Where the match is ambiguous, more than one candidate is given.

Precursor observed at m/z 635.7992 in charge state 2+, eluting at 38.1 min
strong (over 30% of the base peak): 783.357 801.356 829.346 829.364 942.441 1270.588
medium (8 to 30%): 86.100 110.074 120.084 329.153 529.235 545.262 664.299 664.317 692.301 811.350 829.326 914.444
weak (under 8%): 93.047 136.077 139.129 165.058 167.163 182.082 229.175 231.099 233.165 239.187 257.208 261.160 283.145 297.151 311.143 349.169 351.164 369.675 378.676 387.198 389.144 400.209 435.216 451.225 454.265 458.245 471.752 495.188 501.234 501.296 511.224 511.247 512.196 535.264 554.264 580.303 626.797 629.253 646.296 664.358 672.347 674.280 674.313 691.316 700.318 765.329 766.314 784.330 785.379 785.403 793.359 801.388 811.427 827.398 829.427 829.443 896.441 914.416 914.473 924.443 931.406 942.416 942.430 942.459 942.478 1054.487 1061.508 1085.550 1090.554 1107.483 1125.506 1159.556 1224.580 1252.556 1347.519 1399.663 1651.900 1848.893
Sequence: EERNYHIFY [99%]
Precursor mass error: +4.7 ppm | Cleavages seen: 5 of 8 | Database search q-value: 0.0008 | Neutral mass: 1269.584 Da | Stretches of unproven order: E1-N4
Explained peaks: y1 +Y (182.082); y2 +F (329.153); b4 (529.235); b5 +Y (692.301); b6 +H (829.364); b7 +I (942.441); b8 2+ +F (545.262); y2-H2O (311.143); b4-H2O (511.224); b5-H2O (674.280); b6-H2O (811.350); b7-H2O (924.443); a2 (231.099); a3 (387.198); precursor-H2O 2+ (626.797); precursor (1270.588); Imm-H (110.074); Imm-Y (136.077)

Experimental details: Source species: Homo sapiens. The sample: strain: LCL 721.220; material: B-lymphoblast cell line; genotype: HLA-B*44:02 with tapasin; extract: MHC class I immunoaffinity purified peptides, acid eluted; fraction: 8. Enzyme field: none; sample not digested. The mass spectrometer used for acquisition was TripleTOF 5600.